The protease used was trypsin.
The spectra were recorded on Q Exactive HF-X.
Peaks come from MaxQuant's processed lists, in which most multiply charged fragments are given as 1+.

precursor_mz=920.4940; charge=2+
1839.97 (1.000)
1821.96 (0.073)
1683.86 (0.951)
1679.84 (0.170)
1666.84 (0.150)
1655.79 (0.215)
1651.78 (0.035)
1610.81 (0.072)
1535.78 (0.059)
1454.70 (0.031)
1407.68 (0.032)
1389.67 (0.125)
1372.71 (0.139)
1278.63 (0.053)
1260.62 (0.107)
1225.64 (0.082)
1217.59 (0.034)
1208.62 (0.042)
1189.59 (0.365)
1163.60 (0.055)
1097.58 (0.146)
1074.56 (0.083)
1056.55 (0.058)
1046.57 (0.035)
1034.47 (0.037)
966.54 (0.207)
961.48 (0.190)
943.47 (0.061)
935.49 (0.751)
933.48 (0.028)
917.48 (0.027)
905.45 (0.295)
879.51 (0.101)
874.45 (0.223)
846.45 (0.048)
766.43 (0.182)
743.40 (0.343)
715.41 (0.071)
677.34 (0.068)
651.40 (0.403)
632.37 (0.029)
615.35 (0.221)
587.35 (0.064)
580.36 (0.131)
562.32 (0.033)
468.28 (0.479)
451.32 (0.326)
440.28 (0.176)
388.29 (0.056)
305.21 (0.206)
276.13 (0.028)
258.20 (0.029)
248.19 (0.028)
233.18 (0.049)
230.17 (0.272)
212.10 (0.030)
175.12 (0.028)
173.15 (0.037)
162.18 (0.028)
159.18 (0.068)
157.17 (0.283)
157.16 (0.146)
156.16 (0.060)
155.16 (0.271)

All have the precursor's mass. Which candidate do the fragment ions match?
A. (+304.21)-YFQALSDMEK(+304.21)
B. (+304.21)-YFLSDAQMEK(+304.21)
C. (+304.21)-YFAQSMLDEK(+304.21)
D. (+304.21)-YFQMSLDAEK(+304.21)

D
Matched b and y fragment ions: 10 for A, 8 for B, 8 for C and 18 for D.

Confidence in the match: 99%
Marked peaks:
internal FQ	276.13
whole tag	305.21
a1	440.28
y1	451.32
b1	468.28
y2	580.36
a2	587.35
b2	615.35
y3	651.40
a3	715.41
b3	743.40
y4	766.43
a4	846.45
b4	874.45
y5	879.51
a5	933.48
b5-H2O	943.47
b5	961.48
y6	966.54
a6	1046.57
b6-H2O	1056.55
b6	1074.56
y7	1097.58
b7	1189.59
y8-NH3	1208.62
y8	1225.64
b8	1260.62
y9	1372.71
b9	1389.67
precursor	1839.97